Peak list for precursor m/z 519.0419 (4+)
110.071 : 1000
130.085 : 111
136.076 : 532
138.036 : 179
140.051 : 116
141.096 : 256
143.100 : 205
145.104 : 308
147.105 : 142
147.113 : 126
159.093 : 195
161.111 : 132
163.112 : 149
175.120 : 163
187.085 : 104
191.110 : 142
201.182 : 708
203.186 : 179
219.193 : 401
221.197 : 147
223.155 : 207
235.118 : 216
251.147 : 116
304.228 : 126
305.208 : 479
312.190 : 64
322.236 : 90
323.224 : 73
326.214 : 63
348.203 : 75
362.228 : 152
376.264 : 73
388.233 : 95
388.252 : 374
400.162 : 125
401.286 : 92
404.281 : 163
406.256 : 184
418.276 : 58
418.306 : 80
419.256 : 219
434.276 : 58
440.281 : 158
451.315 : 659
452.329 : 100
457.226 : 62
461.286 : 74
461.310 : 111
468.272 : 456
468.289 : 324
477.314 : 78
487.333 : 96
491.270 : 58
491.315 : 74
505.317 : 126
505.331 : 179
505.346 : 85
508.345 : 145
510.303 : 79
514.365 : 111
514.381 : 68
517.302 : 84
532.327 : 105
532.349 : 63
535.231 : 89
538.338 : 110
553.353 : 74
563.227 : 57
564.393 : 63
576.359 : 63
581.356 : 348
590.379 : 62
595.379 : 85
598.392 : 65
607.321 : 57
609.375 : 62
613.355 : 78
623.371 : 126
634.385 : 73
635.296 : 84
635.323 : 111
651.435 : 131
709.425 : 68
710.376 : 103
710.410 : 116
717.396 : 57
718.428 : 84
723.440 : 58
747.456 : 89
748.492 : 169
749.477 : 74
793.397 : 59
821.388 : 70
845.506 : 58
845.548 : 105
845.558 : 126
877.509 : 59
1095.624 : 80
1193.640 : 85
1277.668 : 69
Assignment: [iTRAQ8plex]-TVLYDFHIANSGK[iTRAQ8plex], probability 99%
Modifications: an iTRAQ 8-plex tag on the N-terminus and an iTRAQ 8-plex tag on K13 | Error: -6.3 ppm | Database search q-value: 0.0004 | Order taken from the database: L3-A9
Ion assignments: {"110.071": "immonium H", "136.076": "immonium Y", "406.256": "b1", "451.315": "y1", "491.315": "y2-NH3", "505.331": "b2", "508.345": "y2", "595.379": "y3", "709.425": "y4"}

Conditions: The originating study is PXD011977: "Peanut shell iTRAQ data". Species: Arachis hypogaea. Experimental condition: run type: fraction series; material: shell; extract: high-pH reversed-phase peptide fraction; itraq channels: mixed treatment conditions. The sample was digested using trypsin. Spectrometer: TripleTOF 5600.